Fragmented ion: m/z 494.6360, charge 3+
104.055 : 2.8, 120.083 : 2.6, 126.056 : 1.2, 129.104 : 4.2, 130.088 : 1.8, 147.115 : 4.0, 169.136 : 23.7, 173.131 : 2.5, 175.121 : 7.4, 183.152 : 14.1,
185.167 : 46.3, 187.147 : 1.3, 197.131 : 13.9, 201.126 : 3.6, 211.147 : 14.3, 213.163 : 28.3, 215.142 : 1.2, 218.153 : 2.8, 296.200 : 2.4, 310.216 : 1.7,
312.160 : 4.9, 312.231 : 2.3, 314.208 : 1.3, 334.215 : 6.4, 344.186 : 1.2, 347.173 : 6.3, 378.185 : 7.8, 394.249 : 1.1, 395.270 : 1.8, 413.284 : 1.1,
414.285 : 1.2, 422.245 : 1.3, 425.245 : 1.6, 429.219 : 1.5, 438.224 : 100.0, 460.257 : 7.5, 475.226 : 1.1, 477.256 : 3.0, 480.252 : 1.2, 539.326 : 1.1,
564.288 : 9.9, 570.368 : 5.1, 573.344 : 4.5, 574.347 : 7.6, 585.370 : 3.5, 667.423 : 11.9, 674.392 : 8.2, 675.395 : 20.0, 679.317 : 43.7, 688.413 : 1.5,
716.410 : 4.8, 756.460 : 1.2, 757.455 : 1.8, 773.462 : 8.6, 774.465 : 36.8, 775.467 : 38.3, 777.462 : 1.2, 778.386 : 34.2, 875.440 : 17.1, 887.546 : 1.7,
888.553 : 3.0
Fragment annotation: immonium M 104.055; y1-H2O 129.104; y1-NH3 130.088; y1 147.115; y6 2+ 334.215; y5 570.368; b5 585.370; y6 667.423; a6 688.413; b6 716.410
Proposed peptide: KITEIMVPPINVK
Match confidence: highly likely, 90%
PTMs: none
Molecular formula: C68H120N16O18S
Theoretical neutral mass: 1480.8687 Da
Share of listed intensity explained: 8%
Cleavages seen: 5 of 12
Measured neutral mass: 1480.886 Da
Residues the ladder does not order: K1-I5, P9-V12
Looks chimeric with: VIVTLLGDR (2+, m/z 493.31): y1 175.121; b2 213.163; b3 312.231; y3 347.173; b4 413.284; y4 460.257; y5 573.344; y6 674.392; y7 773.462

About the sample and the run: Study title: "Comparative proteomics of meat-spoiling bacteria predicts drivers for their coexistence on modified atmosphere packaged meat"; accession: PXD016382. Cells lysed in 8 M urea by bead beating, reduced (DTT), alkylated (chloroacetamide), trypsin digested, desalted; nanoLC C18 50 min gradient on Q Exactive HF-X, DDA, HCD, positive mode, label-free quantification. The sample: material: bacterial cells; medium: meat simulation medium; time: exponential growth phase. Protease for the digest: trypsin. MS2 spectra: HCD, acquired on Q Exactive HF-X.